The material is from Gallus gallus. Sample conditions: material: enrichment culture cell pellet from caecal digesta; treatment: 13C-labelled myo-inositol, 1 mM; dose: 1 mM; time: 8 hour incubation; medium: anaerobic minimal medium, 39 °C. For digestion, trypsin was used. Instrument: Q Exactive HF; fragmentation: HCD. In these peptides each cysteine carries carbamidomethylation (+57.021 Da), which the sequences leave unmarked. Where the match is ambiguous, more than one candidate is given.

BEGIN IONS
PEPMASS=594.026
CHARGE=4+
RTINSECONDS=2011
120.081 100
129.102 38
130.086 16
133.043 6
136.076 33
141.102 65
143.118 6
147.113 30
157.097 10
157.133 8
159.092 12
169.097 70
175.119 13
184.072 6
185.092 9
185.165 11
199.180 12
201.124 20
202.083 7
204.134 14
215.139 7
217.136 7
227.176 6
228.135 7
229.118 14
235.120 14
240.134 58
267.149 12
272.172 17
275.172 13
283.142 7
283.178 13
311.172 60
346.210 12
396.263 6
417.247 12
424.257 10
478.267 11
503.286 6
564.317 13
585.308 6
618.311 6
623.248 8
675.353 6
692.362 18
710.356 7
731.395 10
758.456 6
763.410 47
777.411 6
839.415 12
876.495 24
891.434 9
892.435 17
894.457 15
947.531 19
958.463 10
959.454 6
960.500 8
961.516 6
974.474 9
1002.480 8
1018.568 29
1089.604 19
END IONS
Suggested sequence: NDPHLCDFIETHYLDEQVK
How sure: probable, 90%
PTMs: only the fixed ones
Molecular formula: C104H153N27O35S
Calculated mass: 2372.0743 Da
Matched intensity: 24%
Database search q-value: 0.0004
Precursor neutral mass: 2372.075 Da
Matched peaks:
120.081 → imm(F)
129.102 → y1-18
130.086 → y1-17
133.043 → imm(C(cam))
136.076 → imm(Y)
147.113 → y1
202.083 → a2
503.286 → y4
618.311 → y5
731.395 → y6
894.457 → y7